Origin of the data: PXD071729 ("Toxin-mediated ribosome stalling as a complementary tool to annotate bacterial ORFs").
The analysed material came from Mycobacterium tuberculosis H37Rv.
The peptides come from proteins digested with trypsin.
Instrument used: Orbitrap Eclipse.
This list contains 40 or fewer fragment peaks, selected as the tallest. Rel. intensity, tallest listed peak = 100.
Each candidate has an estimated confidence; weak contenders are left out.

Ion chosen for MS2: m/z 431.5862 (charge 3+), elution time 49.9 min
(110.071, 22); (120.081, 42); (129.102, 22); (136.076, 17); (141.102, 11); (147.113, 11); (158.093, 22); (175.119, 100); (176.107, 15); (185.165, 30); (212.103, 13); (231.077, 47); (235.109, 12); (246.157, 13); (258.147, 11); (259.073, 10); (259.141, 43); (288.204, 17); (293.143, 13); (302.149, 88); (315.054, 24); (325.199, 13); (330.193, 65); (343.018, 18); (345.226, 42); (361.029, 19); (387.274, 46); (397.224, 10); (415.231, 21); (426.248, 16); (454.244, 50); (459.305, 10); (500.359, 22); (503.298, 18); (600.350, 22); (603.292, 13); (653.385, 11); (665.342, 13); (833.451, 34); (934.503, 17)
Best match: RPAEPNQIVLR
Confidence in the match: secure
Close rivals: none close
Theoretical neutral mass: 1291.7361 Da; Mass error: +0.5 ppm; Matched intensity: 29%; Cleavages seen: 7 of 10; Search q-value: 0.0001; Organism: Mycobacterium tuberculosis; Order taken from the database: R1-A3, P5-N6
What each peak is: y1-NH3 (158.09) | y1 (175.12) | y2 (288.20) | b3 (325.20) | y3 (387.27) | a4 (426.25) | b4 (454.24) | y4 (500.36) | b6 (665.34)